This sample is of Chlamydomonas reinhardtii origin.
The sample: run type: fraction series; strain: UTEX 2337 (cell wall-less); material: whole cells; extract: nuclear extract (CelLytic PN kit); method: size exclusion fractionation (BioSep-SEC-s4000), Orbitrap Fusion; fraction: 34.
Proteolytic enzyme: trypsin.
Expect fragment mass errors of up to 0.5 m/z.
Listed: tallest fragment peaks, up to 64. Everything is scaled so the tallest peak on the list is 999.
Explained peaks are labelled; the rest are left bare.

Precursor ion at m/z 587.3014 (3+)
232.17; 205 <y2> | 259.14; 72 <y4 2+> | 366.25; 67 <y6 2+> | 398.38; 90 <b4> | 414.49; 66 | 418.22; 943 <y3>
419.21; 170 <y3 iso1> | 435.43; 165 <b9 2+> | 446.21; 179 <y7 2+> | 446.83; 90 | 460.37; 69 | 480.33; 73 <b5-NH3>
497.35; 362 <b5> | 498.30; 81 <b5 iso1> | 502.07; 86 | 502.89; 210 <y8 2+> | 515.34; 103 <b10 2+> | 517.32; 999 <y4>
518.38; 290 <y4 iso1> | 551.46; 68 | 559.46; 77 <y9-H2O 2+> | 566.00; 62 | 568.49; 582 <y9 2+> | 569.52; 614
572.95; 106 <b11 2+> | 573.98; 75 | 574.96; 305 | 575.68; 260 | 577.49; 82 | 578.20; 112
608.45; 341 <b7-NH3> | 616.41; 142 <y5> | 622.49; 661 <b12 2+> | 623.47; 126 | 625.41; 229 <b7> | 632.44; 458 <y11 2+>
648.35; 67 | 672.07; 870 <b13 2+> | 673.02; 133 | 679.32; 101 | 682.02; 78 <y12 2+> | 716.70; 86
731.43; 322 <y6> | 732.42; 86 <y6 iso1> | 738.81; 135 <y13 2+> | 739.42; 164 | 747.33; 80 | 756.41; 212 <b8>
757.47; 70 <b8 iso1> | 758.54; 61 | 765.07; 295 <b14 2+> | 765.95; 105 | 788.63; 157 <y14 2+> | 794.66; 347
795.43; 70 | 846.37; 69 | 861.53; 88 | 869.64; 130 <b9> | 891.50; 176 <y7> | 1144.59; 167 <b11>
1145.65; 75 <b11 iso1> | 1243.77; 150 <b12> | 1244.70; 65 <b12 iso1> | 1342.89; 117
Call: ALVNVGAMLC[Carbamidomethyl]DVVWGR (99%)
PTMs: carbamidomethylation on C10 | Formula: C77H126N22O21S2 | Explained intensity: 73% | Measured neutral mass: 1758.882 Da